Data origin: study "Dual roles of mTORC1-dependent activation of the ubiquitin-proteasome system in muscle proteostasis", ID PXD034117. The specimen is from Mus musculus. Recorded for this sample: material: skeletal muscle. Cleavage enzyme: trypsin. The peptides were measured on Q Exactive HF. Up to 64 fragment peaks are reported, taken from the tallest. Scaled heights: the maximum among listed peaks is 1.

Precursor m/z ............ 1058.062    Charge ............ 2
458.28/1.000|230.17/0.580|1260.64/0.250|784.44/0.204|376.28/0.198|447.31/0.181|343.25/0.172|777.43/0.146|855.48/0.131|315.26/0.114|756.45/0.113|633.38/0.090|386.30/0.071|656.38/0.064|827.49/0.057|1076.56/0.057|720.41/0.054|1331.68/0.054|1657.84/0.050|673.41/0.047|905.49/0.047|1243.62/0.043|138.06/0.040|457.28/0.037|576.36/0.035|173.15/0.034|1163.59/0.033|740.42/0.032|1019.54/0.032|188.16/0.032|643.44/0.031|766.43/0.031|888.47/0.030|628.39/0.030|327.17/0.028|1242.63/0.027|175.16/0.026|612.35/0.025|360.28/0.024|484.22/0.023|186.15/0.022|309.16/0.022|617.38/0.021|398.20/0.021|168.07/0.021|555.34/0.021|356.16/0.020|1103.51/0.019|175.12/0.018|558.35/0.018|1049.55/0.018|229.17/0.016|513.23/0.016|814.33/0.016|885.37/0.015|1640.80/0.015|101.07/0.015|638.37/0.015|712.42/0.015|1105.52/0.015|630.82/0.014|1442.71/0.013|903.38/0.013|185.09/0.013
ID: [TMT6plex]-LDPTQAPSGNQGSGEAK[TMT6plex]
Confidence: confident
Formula: C83[13C]8H149N23[15N]2O32; Bonds covered: 16 of 16; Source protein: Myosin light chain kinase 2, skeletal/cardiac muscle (Mylk2, Q8VCR8); Taxon: Mus musculus; Observed mass: 2114.109 Da; Residues the ladder does not order: none
Marked peaks: {"101.07": "imm. Q", "185.09": "internal PS", "230.17": "whole tag", "309.16": "internal PTQ-H2O", "315.26": "a1", "327.17": "internal PTQ", "343.25": "b1", "356.16": "internal PSGN", "376.28": "y1", "398.20": "internal PTQA", "447.31": "y2", "458.28": "b2", "484.22": "internal PSGNQ", "555.34": "b3", "558.35": "y3-H2O", "576.36": "y3", "628.39": "a4", "630.82": "y11(2+)", "633.38": "y4", "638.37": "b4-H2O", "656.38": "b4", "720.41": "y5", "756.45": "a5", "766.43": "b5-H2O", "777.43": "y6", "784.44": "b5", "827.49": "a6", "855.48": "b6", "888.47": "y7-NH3", "905.49": "y7", "1019.54": "y8", "1049.55": "p-NH3(2+)", "1076.56": "y9", "1163.59": "y10", "1242.63": "y11-H2O", "1243.62": "y11-NH3", "1260.64": "y11", "1331.68": "y12", "1442.71": "y13-NH3", "1640.80": "y15-NH3", "1657.84": "y15"}